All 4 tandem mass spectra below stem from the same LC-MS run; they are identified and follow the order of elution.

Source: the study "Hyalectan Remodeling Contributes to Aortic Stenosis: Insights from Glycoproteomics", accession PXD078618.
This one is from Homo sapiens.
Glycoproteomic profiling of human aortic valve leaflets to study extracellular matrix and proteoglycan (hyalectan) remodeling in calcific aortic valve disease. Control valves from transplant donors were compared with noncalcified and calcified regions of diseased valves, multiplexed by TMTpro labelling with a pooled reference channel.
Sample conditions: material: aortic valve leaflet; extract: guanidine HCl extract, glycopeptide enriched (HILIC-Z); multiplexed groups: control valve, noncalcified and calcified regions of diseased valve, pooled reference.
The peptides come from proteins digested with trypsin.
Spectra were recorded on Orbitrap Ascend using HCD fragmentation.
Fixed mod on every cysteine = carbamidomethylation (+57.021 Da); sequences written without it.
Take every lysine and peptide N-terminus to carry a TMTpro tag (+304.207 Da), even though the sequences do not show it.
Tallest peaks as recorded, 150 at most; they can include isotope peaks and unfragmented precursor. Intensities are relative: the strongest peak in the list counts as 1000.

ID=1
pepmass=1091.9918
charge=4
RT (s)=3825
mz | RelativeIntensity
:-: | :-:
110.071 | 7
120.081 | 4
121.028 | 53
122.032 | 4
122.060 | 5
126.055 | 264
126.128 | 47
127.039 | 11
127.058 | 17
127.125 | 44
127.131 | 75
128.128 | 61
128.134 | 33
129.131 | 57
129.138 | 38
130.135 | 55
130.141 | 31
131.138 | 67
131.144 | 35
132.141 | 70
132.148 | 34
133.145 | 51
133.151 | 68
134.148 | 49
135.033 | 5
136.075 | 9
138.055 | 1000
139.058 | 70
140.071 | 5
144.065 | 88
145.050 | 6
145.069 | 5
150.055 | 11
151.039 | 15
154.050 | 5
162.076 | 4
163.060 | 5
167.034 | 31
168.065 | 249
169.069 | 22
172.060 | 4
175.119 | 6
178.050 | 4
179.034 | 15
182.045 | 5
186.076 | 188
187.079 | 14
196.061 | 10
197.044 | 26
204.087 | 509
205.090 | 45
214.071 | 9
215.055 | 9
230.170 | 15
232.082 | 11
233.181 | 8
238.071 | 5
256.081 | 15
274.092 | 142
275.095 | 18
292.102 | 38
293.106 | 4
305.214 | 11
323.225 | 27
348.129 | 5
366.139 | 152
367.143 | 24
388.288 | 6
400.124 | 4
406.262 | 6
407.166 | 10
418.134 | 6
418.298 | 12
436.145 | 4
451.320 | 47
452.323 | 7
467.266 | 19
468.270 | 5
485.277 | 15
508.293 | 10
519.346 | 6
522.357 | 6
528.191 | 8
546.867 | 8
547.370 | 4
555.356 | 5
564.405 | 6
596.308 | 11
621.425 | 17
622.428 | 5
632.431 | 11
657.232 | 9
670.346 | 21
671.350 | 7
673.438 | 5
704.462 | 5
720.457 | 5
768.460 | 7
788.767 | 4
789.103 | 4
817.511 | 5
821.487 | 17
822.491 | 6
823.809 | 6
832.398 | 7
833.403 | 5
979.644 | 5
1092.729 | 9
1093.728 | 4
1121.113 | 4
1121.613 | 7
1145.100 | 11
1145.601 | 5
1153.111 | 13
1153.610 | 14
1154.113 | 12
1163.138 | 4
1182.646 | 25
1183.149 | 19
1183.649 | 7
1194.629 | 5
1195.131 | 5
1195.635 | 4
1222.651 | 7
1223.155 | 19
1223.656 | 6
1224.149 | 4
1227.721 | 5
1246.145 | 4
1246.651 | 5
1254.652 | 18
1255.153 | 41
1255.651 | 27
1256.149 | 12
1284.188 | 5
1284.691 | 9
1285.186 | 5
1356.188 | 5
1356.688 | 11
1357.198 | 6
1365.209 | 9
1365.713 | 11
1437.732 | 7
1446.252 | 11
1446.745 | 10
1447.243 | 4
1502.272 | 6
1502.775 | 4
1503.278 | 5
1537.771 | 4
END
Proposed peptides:
#1 TLLNASCDNMLM(ox)GIK carrying about 2060 Da of N-glycan of unsettled composition, highly likely, 90%
Measured neutral mass: 4363.938 Da
Explained peaks: ox HexNAc fragment at 138.06, ox HexNAc at 204.09, ox HexNAc-2H2O at 168.07, ox HexNAc-H2O at 186.08, ox HexHexNAc at 366.14, ox NeuAc-H2O at 274.09, ox HexNAc fragment at 144.07, reporter ion at 127.13, ox HexNAc fragment isotope at 139.06, reporter ion at 132.14, reporter ion at 133.15, reporter ion at 131.14, reporter ion at 128.13, reporter ion at 129.13, reporter ion at 130.14, reporter ion at 133.15, reporter ion at 134.15, reporter ion at 126.13, y1 at 451.32, ox HexNAc isotope at 205.09, reporter ion at 127.13, Y1^2+ isotope at 1255.15, reporter ion at 129.14, ox NeuAc at 292.10, reporter ion at 131.14, reporter ion at 132.15, reporter ion at 128.13, reporter ion at 130.14, Y1^2+ 2nd isotope at 1255.65, ox HexHexNAc isotope at 367.14, ox HexNAc-2H2O isotope at 169.07, Y1^2+ at 1254.65, ox NeuAc-H2O isotope at 275.10, y3 at 621.43, ox HexNAc-H2O isotope at 187.08, Y0^2+ isotope at 1153.61, Y0^2+ at 1153.11, Y0^2+ 2nd isotope at 1154.11, Y1^2+ 3rd isotope at 1256.15, intact tag at 305.21, b3 at 632.43, y1 isotope at 452.32, ox HexNAc fragment isotope at 145.07, y4-CH4SO at 704.46, y3 isotope at 622.43, ox NeuAc isotope at 293.11

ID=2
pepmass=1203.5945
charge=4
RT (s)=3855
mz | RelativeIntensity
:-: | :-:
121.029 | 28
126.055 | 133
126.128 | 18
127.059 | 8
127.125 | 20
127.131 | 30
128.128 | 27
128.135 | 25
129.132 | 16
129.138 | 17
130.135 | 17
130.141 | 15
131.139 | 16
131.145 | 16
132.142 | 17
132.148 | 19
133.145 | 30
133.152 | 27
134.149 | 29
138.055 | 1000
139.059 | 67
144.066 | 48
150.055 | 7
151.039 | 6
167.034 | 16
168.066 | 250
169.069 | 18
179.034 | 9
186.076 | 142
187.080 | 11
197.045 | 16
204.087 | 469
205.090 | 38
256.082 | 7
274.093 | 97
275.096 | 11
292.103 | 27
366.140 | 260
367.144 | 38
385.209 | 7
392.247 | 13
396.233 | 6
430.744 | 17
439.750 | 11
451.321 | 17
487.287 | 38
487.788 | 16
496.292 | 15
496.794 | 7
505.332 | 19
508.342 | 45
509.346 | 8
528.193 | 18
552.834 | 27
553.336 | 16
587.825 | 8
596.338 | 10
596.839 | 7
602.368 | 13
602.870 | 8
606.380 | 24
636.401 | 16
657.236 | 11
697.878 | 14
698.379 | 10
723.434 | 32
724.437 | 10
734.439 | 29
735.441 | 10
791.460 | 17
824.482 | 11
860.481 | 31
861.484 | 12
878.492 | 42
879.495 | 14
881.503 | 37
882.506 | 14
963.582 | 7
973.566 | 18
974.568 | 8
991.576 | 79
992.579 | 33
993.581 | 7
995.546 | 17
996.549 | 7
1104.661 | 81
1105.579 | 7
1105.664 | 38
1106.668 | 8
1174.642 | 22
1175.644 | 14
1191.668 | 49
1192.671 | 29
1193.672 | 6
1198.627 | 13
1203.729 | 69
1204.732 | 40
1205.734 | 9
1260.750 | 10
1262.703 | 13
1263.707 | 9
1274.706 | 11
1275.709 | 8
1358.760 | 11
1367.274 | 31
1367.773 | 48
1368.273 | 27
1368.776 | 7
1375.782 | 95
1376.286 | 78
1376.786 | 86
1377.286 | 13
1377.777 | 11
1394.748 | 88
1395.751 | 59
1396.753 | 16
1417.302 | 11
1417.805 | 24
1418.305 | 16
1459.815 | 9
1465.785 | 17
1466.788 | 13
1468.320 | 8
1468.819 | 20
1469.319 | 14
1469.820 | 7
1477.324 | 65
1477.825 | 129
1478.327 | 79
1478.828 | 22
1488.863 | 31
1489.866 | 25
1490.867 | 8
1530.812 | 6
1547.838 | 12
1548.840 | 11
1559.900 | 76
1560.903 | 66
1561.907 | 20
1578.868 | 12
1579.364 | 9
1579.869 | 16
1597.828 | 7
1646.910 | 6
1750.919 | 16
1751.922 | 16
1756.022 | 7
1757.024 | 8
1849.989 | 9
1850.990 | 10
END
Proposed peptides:
#1 SLTQGSLIVGDLAPVNGTSQGK carrying about 2061 Da of N-glycan of unsettled composition, highly likely, 90%
Measured neutral mass: 4810.349 Da
Explained peaks: ox HexNAc fragment at 138.06, ox HexNAc at 204.09, ox HexHexNAc at 366.14, ox HexNAc-2H2O at 168.07, ox HexNAc-H2O at 186.08, Y1^2+ isotope at 1477.83, b11 at 1375.78, b11 isotope at 1376.79, b8 at 1104.66, Y1^2+ 2nd isotope at 1478.33, b7 at 991.58, b13 at 1559.90, ox HexNAc fragment isotope at 139.06, b13 isotope at 1560.90, Y1^2+ at 1477.32, y9 at 1191.67, ox HexNAc fragment at 144.07, y2 at 508.34, b6 at 878.49, ox HexNAc isotope at 205.09, b8 isotope at 1105.66, ox HexHexNAc isotope at 367.14, y6 at 881.50, b7 isotope at 992.58, y4 at 723.43, b12 at 1488.86, b6-H2O at 860.48, reporter ion at 133.15, reporter ion at 127.13, reporter ion at 134.15, y9 isotope at 1192.67, b4 at 734.44, reporter ion at 128.13, reporter ion at 133.15, b12 isotope at 1489.87, reporter ion at 128.14, b3 at 606.38, y9-NH3 at 1174.64, Y1^2+ 3rd isotope at 1478.83, b13 2nd isotope at 1561.91, reporter ion at 127.13, reporter ion at 132.15, b2 at 505.33, ox HexNAc-2H2O isotope at 169.07, reporter ion at 126.13, b7-H2O at 973.57, ox Hex2HexNAc at 528.19, reporter ion at 129.14, y1 at 451.32, y7 at 995.55, reporter ion at 130.14, reporter ion at 132.14, b5 at 791.46, reporter ion at 129.13, reporter ion at 131.14, reporter ion at 131.15, y3 at 636.40, Y2^2+ 2nd isotope at 1579.87, reporter ion at 130.14, b6 isotope at 879.50, y6 isotope at 882.51, y9-NH3 isotope at 1175.64, b1 at 392.25, y10 at 1262.70, y13 at 1547.84, Y2^2+ at 1578.87, b6-H2O isotope at 861.48, ox HexNAc-H2O isotope at 187.08, y13 isotope at 1548.84, b11 2nd isotope at 1377.78, y5 at 824.48, b11-NH3 at 1358.76, y4 isotope at 724.44, b10 at 1260.75, y9^2+ at 596.34, b4 isotope at 735.44, y10 isotope at 1263.71, Y2^2+ isotope at 1579.36, y2 isotope at 509.35, b7-H2O isotope at 974.57, b12 2nd isotope at 1490.87, b8 2nd isotope at 1106.67, a7 at 963.58, y9^2+ isotope at 596.84, internal-IVGD at 385.21, b7 2nd isotope at 993.58, y7 isotope at 996.55, y9 2nd isotope at 1193.67

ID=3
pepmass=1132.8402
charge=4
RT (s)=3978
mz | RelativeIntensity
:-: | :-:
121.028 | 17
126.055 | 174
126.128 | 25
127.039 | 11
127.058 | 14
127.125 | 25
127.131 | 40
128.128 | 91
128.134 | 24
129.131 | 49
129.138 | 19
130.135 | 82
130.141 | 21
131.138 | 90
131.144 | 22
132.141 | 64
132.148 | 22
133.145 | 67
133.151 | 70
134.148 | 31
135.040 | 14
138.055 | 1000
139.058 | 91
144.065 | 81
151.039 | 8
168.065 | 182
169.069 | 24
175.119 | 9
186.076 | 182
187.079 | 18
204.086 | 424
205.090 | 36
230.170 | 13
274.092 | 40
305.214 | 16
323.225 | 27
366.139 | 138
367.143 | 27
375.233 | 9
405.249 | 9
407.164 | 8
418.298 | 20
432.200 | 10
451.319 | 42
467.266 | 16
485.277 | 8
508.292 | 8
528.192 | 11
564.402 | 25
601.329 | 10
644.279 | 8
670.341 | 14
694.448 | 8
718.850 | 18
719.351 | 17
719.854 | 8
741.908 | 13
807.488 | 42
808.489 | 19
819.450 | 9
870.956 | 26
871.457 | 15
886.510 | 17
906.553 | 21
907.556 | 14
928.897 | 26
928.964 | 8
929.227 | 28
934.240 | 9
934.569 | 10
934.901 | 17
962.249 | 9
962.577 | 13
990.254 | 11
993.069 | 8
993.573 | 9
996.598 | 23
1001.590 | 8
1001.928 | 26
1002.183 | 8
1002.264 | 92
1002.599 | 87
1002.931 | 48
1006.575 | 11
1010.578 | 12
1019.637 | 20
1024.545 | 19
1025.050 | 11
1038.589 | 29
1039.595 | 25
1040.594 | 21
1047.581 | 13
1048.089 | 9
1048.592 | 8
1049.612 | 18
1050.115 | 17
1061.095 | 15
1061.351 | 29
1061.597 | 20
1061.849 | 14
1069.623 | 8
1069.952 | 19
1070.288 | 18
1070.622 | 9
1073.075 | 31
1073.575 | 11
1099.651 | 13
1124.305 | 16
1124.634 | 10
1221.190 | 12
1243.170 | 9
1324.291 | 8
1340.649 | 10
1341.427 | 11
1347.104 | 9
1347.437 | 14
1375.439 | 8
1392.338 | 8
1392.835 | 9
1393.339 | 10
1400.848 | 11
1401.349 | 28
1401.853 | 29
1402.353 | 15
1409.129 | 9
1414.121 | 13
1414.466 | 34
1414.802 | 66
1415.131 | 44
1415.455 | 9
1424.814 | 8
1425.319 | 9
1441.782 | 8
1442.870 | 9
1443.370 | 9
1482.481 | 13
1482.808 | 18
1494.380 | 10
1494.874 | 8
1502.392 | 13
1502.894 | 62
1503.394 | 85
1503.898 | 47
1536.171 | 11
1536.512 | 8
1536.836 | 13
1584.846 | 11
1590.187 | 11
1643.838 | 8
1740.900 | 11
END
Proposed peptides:
#1 IFLKEVNDTLLVNELK, glycosylated (about 1728 Da of glycan, composition uncertain), highly likely, 90%
Measured neutral mass: 4527.332 Da
Explained peaks: ox HexNAc fragment at 138.06, ox HexNAc at 204.09, ox HexNAc-2H2O at 168.07, ox HexNAc-H2O at 186.08, ox HexHexNAc at 366.14, reporter ion at 128.13, ox HexNAc fragment isotope at 139.06, reporter ion at 131.14, reporter ion at 130.14, ox HexNAc fragment at 144.07, reporter ion at 133.15, reporter ion at 133.15, reporter ion at 132.14, reporter ion at 129.13, y1 at 451.32, y4 at 807.49, reporter ion at 127.13, ox HexNAc isotope at 205.09, reporter ion at 134.15, Y0^2+ 2nd isotope at 1401.85, Y0^2+ isotope at 1401.35, ox HexHexNAc isotope at 367.14, Y1^3+ at 1001.93, y2 at 564.40, reporter ion at 126.13, reporter ion at 127.13, ox HexNAc-2H2O isotope at 169.07, reporter ion at 128.13, reporter ion at 131.14, reporter ion at 132.15, y5 at 906.55, reporter ion at 130.14, b1 at 418.30, y6 at 1019.64, y4 isotope at 808.49, reporter ion at 129.14, ox HexNAc-H2O isotope at 187.08, intact tag at 305.21, Y0^2+ 3rd isotope at 1402.35, y5 isotope at 907.56, Y1^2+ at 1502.39, Y0^2+ at 1400.85, ox Hex2HexNAc at 528.19

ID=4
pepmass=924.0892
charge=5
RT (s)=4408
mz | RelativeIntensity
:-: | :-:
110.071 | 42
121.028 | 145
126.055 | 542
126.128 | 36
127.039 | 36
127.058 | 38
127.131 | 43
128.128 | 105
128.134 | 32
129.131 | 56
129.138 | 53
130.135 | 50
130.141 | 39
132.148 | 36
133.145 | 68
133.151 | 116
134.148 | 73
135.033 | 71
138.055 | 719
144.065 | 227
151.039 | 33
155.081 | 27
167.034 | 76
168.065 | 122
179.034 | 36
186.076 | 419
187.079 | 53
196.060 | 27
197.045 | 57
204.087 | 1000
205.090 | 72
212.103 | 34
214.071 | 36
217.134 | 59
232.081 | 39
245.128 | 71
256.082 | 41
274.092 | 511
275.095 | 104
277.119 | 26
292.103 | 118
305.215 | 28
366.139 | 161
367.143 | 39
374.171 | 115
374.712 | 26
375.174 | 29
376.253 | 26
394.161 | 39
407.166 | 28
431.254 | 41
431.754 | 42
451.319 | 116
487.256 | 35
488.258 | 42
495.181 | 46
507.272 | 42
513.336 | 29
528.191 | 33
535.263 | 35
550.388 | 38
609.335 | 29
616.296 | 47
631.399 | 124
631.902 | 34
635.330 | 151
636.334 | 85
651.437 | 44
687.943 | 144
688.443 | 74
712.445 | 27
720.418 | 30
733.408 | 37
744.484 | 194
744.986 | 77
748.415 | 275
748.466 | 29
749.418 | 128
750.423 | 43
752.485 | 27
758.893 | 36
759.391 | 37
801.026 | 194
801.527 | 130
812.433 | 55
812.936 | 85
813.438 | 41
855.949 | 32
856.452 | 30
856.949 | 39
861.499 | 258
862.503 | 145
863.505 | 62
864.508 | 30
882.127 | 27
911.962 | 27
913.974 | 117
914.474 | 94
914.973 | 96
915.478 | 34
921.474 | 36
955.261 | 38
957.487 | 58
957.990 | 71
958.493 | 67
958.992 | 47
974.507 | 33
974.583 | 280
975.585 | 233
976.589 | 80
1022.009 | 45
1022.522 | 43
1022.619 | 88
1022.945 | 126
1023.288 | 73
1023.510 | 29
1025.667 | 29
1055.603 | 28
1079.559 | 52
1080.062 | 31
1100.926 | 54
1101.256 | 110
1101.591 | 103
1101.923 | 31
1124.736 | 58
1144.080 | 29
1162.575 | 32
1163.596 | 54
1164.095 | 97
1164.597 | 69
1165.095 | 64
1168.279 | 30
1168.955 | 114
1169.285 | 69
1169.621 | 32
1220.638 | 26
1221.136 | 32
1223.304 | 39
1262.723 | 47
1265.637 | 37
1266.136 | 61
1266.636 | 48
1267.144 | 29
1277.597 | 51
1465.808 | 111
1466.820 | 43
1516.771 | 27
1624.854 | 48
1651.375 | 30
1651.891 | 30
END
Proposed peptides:
#1 APLGGVILVHLIIPGLN(HexNAc4Hex4NeuAc1)ETTVK isolated at M+2, highly likely, 90%
Backbone bonds with an ion: 11 of 21
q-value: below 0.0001
Species: Homo sapiens
Measured neutral mass: 4615.410 Da (M+2 peak)
Residues the ladder does not order: P2-L8, P14-E18
Explained peaks: ox HexNAc at 204.09, ox HexNAc fragment at 138.06, ox NeuAc-H2O at 274.09, ox HexNAc-H2O at 186.08, ox HexNAc fragment at 144.07, b12^2+ at 744.48, b13^2+ at 801.03, ox HexHexNAc at 366.14, b11^2+ at 687.94, b13^2+ isotope at 801.53, Y1^3+ isotope at 1022.95, b10^2+ at 631.40, ox HexNAc-2H2O at 168.07, ox NeuAc at 292.10, reporter ion at 133.15, y1 at 451.32, reporter ion at 128.13, ox NeuAc-H2O isotope at 275.10, Y1^3+ at 1022.62, b12^2+ isotope at 744.99, b11^2+ isotope at 688.44, Y1^3+ 2nd isotope at 1023.29, reporter ion at 134.15, ox HexNAc isotope at 205.09, reporter ion at 133.15, b9 at 1124.74, reporter ion at 129.13, reporter ion at 129.14, ox HexNAc-H2O isotope at 187.08, reporter ion at 130.14, y9 at 1262.72, y3 at 651.44, reporter ion at 127.13, immonium H at 110.07, ox HexHexNAc isotope at 367.14, reporter ion at 130.14, y2 at 550.39, reporter ion at 126.13, reporter ion at 132.15, b10^2+ isotope at 631.90, ox Hex2HexNAc at 528.19, reporter ion at 128.13, b8 at 1025.67, intact tag at 305.22, y4 at 752.49, internal-PG at 155.08, b1 at 376.25